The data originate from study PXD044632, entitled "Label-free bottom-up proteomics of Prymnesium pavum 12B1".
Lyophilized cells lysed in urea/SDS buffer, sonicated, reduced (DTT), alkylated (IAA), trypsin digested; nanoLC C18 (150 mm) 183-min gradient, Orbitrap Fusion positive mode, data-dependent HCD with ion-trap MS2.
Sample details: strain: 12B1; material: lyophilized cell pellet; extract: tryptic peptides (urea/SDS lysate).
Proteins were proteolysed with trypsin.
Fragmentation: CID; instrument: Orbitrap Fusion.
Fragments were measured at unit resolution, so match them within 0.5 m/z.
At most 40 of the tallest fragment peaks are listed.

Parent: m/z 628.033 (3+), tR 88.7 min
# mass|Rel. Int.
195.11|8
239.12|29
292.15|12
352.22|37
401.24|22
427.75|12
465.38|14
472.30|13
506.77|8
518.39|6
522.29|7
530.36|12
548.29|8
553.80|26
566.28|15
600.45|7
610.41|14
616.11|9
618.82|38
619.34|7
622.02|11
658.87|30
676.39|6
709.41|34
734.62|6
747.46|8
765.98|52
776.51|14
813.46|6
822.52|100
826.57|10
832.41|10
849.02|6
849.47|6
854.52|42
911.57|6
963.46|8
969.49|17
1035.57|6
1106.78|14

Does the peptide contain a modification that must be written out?
No modifications to list.

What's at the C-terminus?
R (arginine).

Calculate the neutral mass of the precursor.
Subtract 1.00728 from the m/z and multiply the result by 3: 1881.077 Da.

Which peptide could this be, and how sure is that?
THLLTPIPYVFKPISR, very strong

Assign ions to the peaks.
{"y14^2": 822.52, "y13^2": 765.98, "b15^2": 854.52, "b3": 352.22, "y12^2": 709.41, "y11^2": 658.87, "b2": 239.12, "y9^2": 553.80, "b5": 566.28, "b4": 465.38, "y9": 1106.78, "b7": 776.51, "y10^2": 610.41, "y4": 472.30, "parent-H2O^3": 622.02, "y6": 747.46, "b5-H2O": 548.29, "y5": 600.45, "y14-H2O^2": 813.46}

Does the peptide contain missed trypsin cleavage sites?
No.

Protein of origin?
60S ribosomal protein L21 (AB1Y20_018162, A0AB34JQV8), residues 171 to 186.

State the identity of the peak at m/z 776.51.
m/z: 776.51 | Ion: b7 | Description: the first 7 residues (THLLTPI), charge 1+